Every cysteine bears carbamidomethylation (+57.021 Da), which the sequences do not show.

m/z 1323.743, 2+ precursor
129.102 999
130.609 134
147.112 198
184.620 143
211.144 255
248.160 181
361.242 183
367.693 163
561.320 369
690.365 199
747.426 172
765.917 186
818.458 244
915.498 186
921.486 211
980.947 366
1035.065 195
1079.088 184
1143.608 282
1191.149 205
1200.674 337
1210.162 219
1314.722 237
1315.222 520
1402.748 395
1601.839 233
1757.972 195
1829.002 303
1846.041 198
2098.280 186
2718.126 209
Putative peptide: VKPLLNSIRHEDELLAKEAELTK (strong, 90%)
Modifications: none | Theoretical neutral mass: 2645.4752 Da | Matched intensity: 66% | Source protein: Myosin-9 (Myh9, Q8VDD5) | Protein positions: 834-856 | Species: Mus musculus | Observed mass: 2645.471 Da
Annotated peaks:
147.112	y1
248.160	y2
361.242	y3
561.320	y5
690.365	y6
818.458	y7
1210.162	y21^2
1402.748	b12
1757.972	b15
1829.002	b16
1079.088	b19^2
1143.608	b20^2
129.102	y1-H2O
211.144	b2-NH3
1035.065	b18-NH3^2
1191.149	b21-H2O^2
1314.722	prec-H2O^2
1315.222	prec-NH3^2

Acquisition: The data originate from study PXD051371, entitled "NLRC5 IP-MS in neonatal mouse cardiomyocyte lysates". The sample was obtained from Mus musculus. Peptides were generated by digestion with trypsin. Data were collected with HCD fragmentation on Q Exactive HF.